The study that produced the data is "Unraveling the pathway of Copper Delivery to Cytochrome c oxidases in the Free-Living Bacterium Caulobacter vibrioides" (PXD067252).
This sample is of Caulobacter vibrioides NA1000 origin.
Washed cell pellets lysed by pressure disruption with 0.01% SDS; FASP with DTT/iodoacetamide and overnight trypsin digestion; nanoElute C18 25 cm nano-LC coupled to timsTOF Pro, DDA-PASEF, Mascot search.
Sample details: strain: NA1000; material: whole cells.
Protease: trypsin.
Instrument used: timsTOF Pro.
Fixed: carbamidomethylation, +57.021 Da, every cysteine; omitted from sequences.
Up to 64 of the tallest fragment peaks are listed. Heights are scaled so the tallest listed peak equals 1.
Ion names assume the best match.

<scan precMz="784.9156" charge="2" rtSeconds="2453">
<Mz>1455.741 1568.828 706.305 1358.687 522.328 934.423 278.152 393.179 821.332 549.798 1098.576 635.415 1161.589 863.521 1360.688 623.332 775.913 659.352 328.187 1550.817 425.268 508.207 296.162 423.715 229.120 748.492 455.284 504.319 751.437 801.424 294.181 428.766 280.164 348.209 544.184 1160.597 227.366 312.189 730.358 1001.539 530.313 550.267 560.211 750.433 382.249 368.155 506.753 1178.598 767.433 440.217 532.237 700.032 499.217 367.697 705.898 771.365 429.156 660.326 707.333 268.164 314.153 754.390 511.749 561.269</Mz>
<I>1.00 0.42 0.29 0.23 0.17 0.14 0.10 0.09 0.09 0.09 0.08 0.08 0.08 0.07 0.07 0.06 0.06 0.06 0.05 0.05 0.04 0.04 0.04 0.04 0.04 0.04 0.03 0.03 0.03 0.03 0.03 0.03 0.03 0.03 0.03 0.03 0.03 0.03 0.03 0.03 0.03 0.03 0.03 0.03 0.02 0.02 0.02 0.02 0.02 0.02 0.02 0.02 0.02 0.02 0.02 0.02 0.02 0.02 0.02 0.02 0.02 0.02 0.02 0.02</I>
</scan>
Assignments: 278.152 (y2); 393.179 (y3); 508.207 (y4); 706.305 (y6); 821.332 (y7); 934.423 (y8); 1160.597 (y10); 1358.687 (y12); 1455.741 (y13); 522.328 (b5); 635.415 (b6); 748.492 (b7); 863.521 (b8); 504.319 (b5-H2O); 775.913 (prec-H2O²⁺); 1568.828 (prec); 229.120 (int. LD); 294.181 (int. PTL-H2O); 296.162 (int. PPT); 312.189 (int. PTL); 455.284 (int. LILD)
Proposed peptide: IPPTLILDPTDDMK [98%]
Molecular formula: C70H117N15O23S
Explained intensity: 68%
Protein match: Probable coniferyl aldehyde dehydrogenase (calB, Q9A777)
Protein positions: 341-354
Organism: Caulobacter vibrioides
Precursor neutral mass: 1567.817 Da
Residues the ladder does not order: P3-T4, P9-T10, M13-K14